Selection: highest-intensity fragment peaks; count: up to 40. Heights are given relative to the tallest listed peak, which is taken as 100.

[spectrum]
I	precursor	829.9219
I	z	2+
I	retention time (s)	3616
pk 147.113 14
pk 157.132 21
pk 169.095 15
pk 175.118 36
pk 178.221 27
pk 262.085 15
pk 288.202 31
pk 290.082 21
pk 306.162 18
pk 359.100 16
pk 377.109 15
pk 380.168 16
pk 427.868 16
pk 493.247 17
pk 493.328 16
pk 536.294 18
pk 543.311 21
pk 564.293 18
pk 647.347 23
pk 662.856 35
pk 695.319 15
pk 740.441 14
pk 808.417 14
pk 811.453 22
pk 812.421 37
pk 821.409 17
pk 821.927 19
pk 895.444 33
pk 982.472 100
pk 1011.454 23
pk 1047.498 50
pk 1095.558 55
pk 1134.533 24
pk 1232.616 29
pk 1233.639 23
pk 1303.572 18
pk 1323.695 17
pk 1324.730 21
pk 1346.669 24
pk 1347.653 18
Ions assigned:
157.13,a2
175.12,y1
380.17,int(QNH)
536.29,a5
564.29,b5
695.32,y5
808.42,y6
821.41,parent-NH3++
895.44,y7
982.47,y8
1095.56,y9
1232.62,y10
1346.67,y11
Putative peptide: AIQNHISSLNWGYR
Reliability: almost certain
Formula: C74H111N23O21
Monoisotopic mass: 1657.8325 Da
Precursor mass error: -2.0 ppm
Share of listed intensity explained: 40%
Backbone bonds with an ion: 8 of 13
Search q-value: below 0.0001
Taxon: Homo sapiens
Residues the ladder does not order: A1-Q3, N10-Y13

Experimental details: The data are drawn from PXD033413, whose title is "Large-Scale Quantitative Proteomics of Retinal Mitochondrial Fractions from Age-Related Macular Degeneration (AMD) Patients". The sample was prepared from Homo sapiens. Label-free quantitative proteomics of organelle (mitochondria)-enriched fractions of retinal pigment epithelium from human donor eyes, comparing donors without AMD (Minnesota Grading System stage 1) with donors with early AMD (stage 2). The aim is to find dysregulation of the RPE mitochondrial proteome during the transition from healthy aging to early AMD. The peptides come from proteins digested with trypsin. The spectra were recorded on Orbitrap Fusion Lumos.